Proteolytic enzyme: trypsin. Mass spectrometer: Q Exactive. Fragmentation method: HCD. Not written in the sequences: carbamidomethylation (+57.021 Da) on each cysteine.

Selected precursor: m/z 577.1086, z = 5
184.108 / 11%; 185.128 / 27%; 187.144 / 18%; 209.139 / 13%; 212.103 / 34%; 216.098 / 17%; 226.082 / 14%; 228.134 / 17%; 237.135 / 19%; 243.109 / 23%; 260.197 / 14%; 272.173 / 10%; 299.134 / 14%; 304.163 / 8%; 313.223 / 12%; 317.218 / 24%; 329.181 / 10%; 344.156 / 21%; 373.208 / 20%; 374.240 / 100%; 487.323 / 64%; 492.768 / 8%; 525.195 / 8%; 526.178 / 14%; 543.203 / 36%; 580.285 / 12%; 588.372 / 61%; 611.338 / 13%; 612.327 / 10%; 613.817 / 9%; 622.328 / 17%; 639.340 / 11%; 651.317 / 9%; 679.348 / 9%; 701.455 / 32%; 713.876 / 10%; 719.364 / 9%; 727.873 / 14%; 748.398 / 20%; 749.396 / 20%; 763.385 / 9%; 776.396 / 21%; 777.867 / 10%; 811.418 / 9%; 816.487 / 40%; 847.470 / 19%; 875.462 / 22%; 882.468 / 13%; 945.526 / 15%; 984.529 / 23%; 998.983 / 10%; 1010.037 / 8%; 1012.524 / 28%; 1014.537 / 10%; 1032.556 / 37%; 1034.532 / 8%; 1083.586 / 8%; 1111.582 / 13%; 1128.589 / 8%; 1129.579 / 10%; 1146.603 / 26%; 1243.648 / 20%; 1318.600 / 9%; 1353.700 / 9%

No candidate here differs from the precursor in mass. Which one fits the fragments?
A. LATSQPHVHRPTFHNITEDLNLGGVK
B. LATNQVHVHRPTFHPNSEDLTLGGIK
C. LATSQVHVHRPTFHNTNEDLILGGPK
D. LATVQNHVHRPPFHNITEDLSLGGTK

Answer: B

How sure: almost certain
Interpreted peaks: y4 374.24, y5 487.32, y6 588.37, y8 816.49, y10 1032.56, internal-PNSED 543.20, internal-PN 212.10, y7 701.46, b2 185.13, y11 1146.60, y3 317.22, internal-NQ 243.11, internal-TNQ 344.16, y12 1243.65, internal-VH 237.14, y12^2 622.33, internal-TN 216.10, internal-QV 228.13, y9 945.53, y2 260.20, internal-PNS 299.13, internal-VH-CO 209.14, internal-PTFHP 580.29, internal-PN-CO 184.11, y10-H2O 1014.54, y11-NH3 1129.58, internal-TLGG 329.18, b14-NH3^2 811.42, y12-NH3^2 613.82, y11-H2O 1128.59